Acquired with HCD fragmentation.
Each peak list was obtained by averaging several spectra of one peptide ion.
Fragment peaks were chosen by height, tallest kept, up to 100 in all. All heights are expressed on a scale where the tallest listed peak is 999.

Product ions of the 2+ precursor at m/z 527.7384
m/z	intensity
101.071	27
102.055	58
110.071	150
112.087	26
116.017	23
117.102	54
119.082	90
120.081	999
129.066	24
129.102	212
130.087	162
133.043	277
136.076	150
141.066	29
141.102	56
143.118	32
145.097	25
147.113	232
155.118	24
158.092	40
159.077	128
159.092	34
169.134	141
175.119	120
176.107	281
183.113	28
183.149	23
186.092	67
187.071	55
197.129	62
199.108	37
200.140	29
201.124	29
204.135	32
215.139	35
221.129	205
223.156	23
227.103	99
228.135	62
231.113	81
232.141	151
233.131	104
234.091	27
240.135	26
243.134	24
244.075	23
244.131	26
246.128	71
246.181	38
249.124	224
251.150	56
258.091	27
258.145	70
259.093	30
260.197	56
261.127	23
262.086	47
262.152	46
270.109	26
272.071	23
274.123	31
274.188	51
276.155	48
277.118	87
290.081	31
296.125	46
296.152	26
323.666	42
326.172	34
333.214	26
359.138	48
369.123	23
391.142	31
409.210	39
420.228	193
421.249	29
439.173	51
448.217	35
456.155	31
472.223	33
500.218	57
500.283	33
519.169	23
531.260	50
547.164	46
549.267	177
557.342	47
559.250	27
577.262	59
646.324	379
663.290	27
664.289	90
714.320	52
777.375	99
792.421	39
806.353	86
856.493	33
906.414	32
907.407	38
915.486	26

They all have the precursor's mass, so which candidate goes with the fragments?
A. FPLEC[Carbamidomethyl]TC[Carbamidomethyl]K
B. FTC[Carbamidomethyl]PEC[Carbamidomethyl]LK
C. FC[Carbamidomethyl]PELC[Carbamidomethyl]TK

Choice B (FTC[Carbamidomethyl]PEC[Carbamidomethyl]LK). Matches (b and y ions) = 2 for A, 9 for B and 2 for C.

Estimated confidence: 99%
Peak identities: 102.06 (immonium E); 120.08 (immonium F); 129.10 (y1-H2O); 130.09 (y1-NH3); 133.04 (immonium C(cam)); 147.11 (y1); 221.13 (a2); 231.11 (b2-H2O); 249.12 (b2); 260.20 (y2); 323.67 (y5^2); 359.14 (internal TC[Carbamidomethyl]P); 391.14 (b3-H2O); 420.23 (y3); 500.22 (internal PEC[Carbamidomethyl]L); 531.26 (y4-H2O); 547.16 (internal C[Carbamidomethyl]PEC[Carbamidomethyl]); 549.27 (y4); 646.32 (y5); 806.35 (y6); 907.41 (y7)